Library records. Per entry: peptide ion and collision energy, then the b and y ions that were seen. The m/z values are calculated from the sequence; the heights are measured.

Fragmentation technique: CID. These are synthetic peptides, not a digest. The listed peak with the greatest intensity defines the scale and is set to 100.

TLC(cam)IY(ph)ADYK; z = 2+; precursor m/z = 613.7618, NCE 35
```text
215.139, 5 = b2
310.176, 10 = y2
375.170, 7 = b3
488.254, 4 = b4
496.240, 3 = y4
506.696, 100 = y7(2+)
563.238, 4 = y8(2+)
731.283, 2 = b5
739.270, 21 = y5
802.320, 4 = b6
852.354, 23 = y6
917.347, 17 = b7
1012.385, 39 = y7
1080.411, 3 = b8
```

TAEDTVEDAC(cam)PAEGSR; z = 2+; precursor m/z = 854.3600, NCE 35
```text
319.172, 11 = y3
417.162, 5 = b4
448.215, 6 = y4
518.209, 5 = b5
519.252, 3 = y5
616.305, 100 = y6
617.278, 33 = b6
746.320, 9 = b7
768.318, 9 = y14(2+)
776.336, 54 = y7
803.836, 1 = y15(2+)
847.373, 14 = y8
861.347, 1 = b8
932.384, 17 = b9
962.400, 36 = y9
1091.442, 64 = y10
1092.415, 60 = b10
1190.511, 14 = y11
1260.505, 5 = b12
1291.558, 7 = y12
1389.547, 14 = b13
1406.585, 5 = y13
1446.569, 1 = b14
1533.601, 3 = b15
```

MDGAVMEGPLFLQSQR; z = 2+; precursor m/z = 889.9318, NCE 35
```text
303.178, 2 = y2
304.096, 3 = b3
375.133, 5 = b4
390.210, 11 = y3
474.202, 13 = b5
494.782, 1 = y8(2+)
518.268, 20 = y4
587.814, 4 = y10(2+)
605.242, 8 = b6
631.352, 34 = y5
653.335, 5 = y11(2+)
702.869, 5 = y12(2+)
734.285, 34 = b7
766.898, 9 = y14(2+)
778.421, 24 = y6
791.306, 15 = b8
824.412, 3 = y15(2+)
988.557, 50 = y8
1001.443, 11 = b10
1045.579, 100 = y9
1148.511, 16 = b11
1174.621, 51 = y10
1261.596, 12 = b12
1305.662, 64 = y11
1389.654, 11 = b13
1404.730, 11 = y12
1476.686, 2 = b14
1604.745, 4 = b15
```

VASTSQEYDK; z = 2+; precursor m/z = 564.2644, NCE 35
```text
171.113, 16 = b2
258.145, 9 = b3
262.140, 7 = y2
341.656, 3 = y5(2+)
359.193, 9 = b4
385.172, 3 = y6(2+)
425.203, 11 = y3
435.696, 5 = y7(2+)
446.225, 4 = b5
479.212, 42 = y8(2+)
514.730, 38 = y9(2+)
554.246, 61 = y4
574.283, 1 = b6
682.304, 16 = y5
703.326, 4 = b7
769.336, 88 = y6
866.389, 4 = b8
870.384, 22 = y7
957.416, 100 = y8
981.416, 11 = b9
1028.453, 12 = y9
```

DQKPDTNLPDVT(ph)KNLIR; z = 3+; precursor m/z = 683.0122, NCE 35
```text
244.093, 5 = b2
288.203, 2 = y2
322.216, 2 = y5(2+)
372.188, 2 = b3
401.287, 3 = y3
456.725, 1 = b8(2+)
462.257, 2 = y7(2+)
469.241, 2 = b4
515.330, 7 = y4
519.771, 9 = y8(2+)
562.765, 1 = b10(2+)
568.297, 19 = y9(2+)
584.267, 4 = b5
612.299, 7 = b11(2+)
624.839, 5 = y10(2+)
643.425, 5 = y5
702.806, 1 = b12(2+)
732.385, 8 = y12(2+)
766.853, 3 = b13(2+)
789.898, 58 = y13(2+)
799.358, 4 = b7
823.875, 2 = b14(2+)
824.439, 2 = y6
838.424, 100 = y14(2+)
880.417, 3 = b15(2+)
902.472, 14 = y15(2+)
912.442, 5 = b8
923.507, 4 = y7
936.959, 2 = b16(2+)
1009.495, 1 = b9
1038.534, 4 = y8
1124.522, 2 = b10
1135.587, 6 = y9
```

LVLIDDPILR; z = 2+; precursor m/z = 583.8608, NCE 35
```text
175.119, 3 = y1
213.160, 28 = b2
288.203, 4 = y2
326.244, 35 = b3
401.287, 2 = y3
439.328, 19 = b4
477.785, 72 = y8(2+)
498.340, 24 = y4
527.319, 59 = y9(2+)
554.355, 13 = b5
613.367, 19 = y5
669.382, 9 = b6
728.394, 100 = y6
841.478, 64 = y7
879.519, 3 = b8
954.562, 97 = y8
992.603, 6 = b9
1053.630, 8 = y9
```

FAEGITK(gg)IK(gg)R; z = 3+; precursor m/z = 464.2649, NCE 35
```text
175.119, 12 = y1
209.132, 2 = y2(2+)
219.113, 30 = b2
265.674, 7 = y3(2+)
348.155, 7 = b3
386.743, 8 = y4(2+)
405.177, 3 = b4
417.257, 55 = y2
431.227, 21 = b7(2+)
437.267, 34 = y5(2+)
487.769, 2 = b8(2+)
493.809, 7 = y6(2+)
518.261, 6 = b5
522.320, 49 = y7(2+)
530.341, 57 = y3
586.841, 100 = y8(2+)
608.838, 9 = b9(2+)
619.309, 2 = b6
622.359, 50 = y9(2+)
772.479, 2 = y4
861.446, 9 = b7
```

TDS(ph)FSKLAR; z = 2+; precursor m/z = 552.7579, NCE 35
```text
175.119, 11 = y1
217.082, 13 = b2
246.156, 18 = y2
359.240, 42 = y3
361.221, 26 = y6(2+)
373.641, 6 = b6(2+)
384.080, 8 = b3
444.721, 100 = y7(2+)
487.335, 22 = y4
502.234, 11 = y8(2+)
531.149, 28 = b4
574.367, 26 = y5
618.181, 5 = b5
721.436, 54 = y6
746.276, 8 = b6
859.360, 5 = b7
888.434, 5 = y7
930.397, 9 = b8
```

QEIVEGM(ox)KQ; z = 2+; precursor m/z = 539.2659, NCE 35
```text
240.118, 5 = y4(2+)
258.108, 12 = b2
275.171, 9 = y2
354.173, 50 = y6(2+)
371.193, 14 = b3
410.715, 16 = y7(2+)
422.207, 5 = y3
466.231, 7 = b8(2+)
470.261, 8 = b4
475.237, 2 = y8(2+)
479.228, 90 = y4
599.304, 13 = b5
608.271, 100 = y5
656.325, 2 = b6
707.339, 57 = y6
803.360, 4 = b7
820.423, 27 = y7
931.455, 8 = b8
```

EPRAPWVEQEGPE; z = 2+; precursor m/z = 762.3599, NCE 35
```text
227.103, 6 = b2
245.113, 33 = y2
302.135, 38 = y3
369.190, 5 = b6(2+)
383.204, 3 = b3
418.724, 2 = b7(2+)
431.177, 33 = y4
454.241, 8 = b4
483.246, 2 = b8(2+)
547.275, 3 = b9(2+)
551.294, 5 = b5
559.236, 44 = y5
611.796, 14 = b10(2+)
640.307, 11 = b11(2+)
649.312, 12 = y11(2+)
688.278, 100 = y6
688.833, 36 = b12(2+)
697.839, 20 = y12(2+)
737.373, 17 = b6
787.347, 53 = y7
836.441, 42 = b7
965.484, 30 = b8
973.426, 33 = y8
1070.479, 47 = y9
1093.542, 23 = b9
1141.516, 9 = y10
1222.585, 22 = b10
1279.607, 23 = b11
```